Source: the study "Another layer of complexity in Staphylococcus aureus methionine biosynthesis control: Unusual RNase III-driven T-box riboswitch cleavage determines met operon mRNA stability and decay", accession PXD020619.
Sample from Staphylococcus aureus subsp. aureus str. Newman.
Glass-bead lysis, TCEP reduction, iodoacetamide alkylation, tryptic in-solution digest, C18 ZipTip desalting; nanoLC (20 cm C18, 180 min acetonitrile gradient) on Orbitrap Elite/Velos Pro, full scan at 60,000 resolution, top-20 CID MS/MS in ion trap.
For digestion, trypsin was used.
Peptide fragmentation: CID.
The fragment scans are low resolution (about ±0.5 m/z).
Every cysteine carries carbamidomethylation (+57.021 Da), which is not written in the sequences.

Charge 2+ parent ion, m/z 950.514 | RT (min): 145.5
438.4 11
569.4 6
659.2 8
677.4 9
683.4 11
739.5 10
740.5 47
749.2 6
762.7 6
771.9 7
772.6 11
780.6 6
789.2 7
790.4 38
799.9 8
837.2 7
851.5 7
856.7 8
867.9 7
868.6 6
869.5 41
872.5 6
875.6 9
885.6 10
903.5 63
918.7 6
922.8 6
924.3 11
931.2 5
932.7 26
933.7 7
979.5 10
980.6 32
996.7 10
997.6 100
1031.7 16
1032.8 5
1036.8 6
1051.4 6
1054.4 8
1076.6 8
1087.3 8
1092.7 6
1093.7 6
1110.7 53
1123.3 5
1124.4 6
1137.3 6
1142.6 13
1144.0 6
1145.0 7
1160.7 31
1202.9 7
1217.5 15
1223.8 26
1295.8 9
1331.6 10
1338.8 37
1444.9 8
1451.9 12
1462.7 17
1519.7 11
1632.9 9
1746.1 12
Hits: {"GMLFLDLIQEGNMGLIK[Label:13C(6)15N(2)]": "very high, 99%"}
Share of listed intensity explained: 69%
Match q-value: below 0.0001
Protein match: RNA polymerase sigma factor SigA (sigA, P0A0I8)
Location: 154-170
Taxon: Staphylococcus aureus
Measured neutral mass: 1899.013 Da
Order not shown by the fragments: G1-M2, L3-F4
Peaks accounted for:
438.4 11 y4
569.4 6 y5
659.2 8 unknown
677.4 9 b6
683.4 11 y6
739.5 10 unknown
740.5 47 y7
749.2 6 unknown
762.7 6 unknown
771.9 7 unknown
772.6 11 b7-H2O
780.6 6 unknown
789.2 7 unknown
790.4 38 b7
799.9 8 unknown
837.2 7 unknown
851.5 7 y8-H2O
856.7 8 y15^2
867.9 7 unknown
868.6 6 unknown
869.5 41 y8
872.5 6 unknown
875.6 9 a8
885.6 10 b8-H2O
903.5 63 b8
918.7 6 unknown
922.8 6 unknown
924.3 11 unknown
931.2 5 unknown
932.7 26 unknown
933.7 7 unknown
979.5 10 y9-H2O
980.6 32 unknown
996.7 10 unknown
997.6 100 y9
1031.7 16 b9
1032.8 5 b9 isotope
1036.8 6 unknown
1051.4 6 unknown
1054.4 8 unknown
1076.6 8 unknown
1087.3 8 unknown
1092.7 6 y10-H2O
1093.7 6 y10-NH3
1110.7 53 y10
1123.3 5 unknown
1124.4 6 unknown
1137.3 6 unknown
1142.6 13 b10-H2O
1144.0 6 unknown
1145.0 7 unknown
1160.7 31 b10
1202.9 7 unknown
1217.5 15 unknown
1223.8 26 y11
1295.8 9 unknown
1331.6 10 b12
1338.8 37 y12
1444.9 8 unknown
1451.9 12 y13
1462.7 17 b13
1519.7 11 b14
1632.9 9 b15
1746.1 12 b16